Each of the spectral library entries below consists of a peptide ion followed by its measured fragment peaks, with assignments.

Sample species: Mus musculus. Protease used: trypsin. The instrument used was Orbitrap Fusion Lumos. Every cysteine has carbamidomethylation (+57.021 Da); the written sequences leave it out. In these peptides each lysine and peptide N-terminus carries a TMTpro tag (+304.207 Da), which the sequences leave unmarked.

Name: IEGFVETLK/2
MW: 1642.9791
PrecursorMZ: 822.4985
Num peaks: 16
110.07 59
120.08 41 immonium F
230.17 82
305.22 60 tag ion
390.31 48 a1
418.30 60 b1
447.29 34
451.32 100 y1
547.35 43 b2
604.36 31 b3
665.46 38 y3
751.44 46 b4
804.49 49
979.55 43 b6
1138.22 33
1487.88 52
Confidence: 99%

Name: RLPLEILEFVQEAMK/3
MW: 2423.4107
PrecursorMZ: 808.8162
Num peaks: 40
101.07 6 immonium Q
120.08 21 immonium F
219.15 4
230.17 11
305.22 6 tag ion
443.30 6
451.32 33 y1
457.30 28 b5^2
461.32 5 b1
499.84 7
513.84 18 b6^2
556.38 6
570.38 27 b7^2
582.36 22 y2
620.90 13
634.40 5
634.90 100 b8^2
653.40 26 y3
694.44 10
708.44 38 b9^2
757.97 9 b10^2
782.44 17 y4
790.48 5
791.46 10
822.00 7 b11^2
893.48 10 y5-17
896.56 8 b5-17
910.50 10 y5
913.58 18 b5
1009.60 6
1026.66 8 b6
1111.77 6
1113.67 6
1139.76 5 b7
1240.81 11 a8
1268.80 22 b8
1387.88 9 a9
1415.86 7 b9
1486.94 9
1487.92 5
Confidence: 99%

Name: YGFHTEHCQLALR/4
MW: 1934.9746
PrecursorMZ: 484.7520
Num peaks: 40
101.07 7 immonium Q
110.07 100 immonium H
120.08 51 immonium F
136.08 10 immonium Y
169.13 7
175.12 23 y1
197.09 7
197.13 8
214.12 23
221.11 5 internal HT-18
230.17 6
239.12 6 internal HT
288.21 6 y2
305.22 7 tag ion
323.23 6
359.24 15 y3
398.55 5
405.22 6 b4^2
434.25 8
446.74 6 b5-18^2
451.33 17
468.28 14 b1
472.33 17 y4
505.30 6
508.35 9
511.26 6 b6-18^2
520.27 6 b6^2
525.30 23 b2
562.36 7
579.38 13
583.36 10 y5-17
600.39 7 y5
634.34 5
644.38 11 a3
672.37 19 b3
743.40 5 y6-17
760.41 12 y6
776.42 11
809.42 6
897.47 5 y7
Confidence: 99%

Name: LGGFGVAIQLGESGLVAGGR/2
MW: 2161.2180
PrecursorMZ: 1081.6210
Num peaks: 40
110.07 36
120.08 24 immonium F
175.12 58 y1
230.17 83
242.15 18 internal IQ
289.16 35 y3
305.22 81 tag ion
323.23 23
360.20 42 y4
376.25 21
390.31 61 a1
418.30 100 b1
451.32 28
460.12 16
475.32 43 b2
532.35 31 b3
679.41 40 b4
680.41 19
716.41 74 y8
736.44 61 b5
768.40 17
807.51 36 a6
835.51 53 b6
902.48 41 y10
906.54 61 b7
1015.56 33 y11
1020.62 19
1143.62 25 y12
1144.65 20
1206.59 17
1256.71 17 y13
1257.70 31
1327.75 32 y14
1328.72 66
1484.85 45
1688.95 22
1745.95 62
2002.11 22
2007.12 30
2008.11 64
Confidence: 99%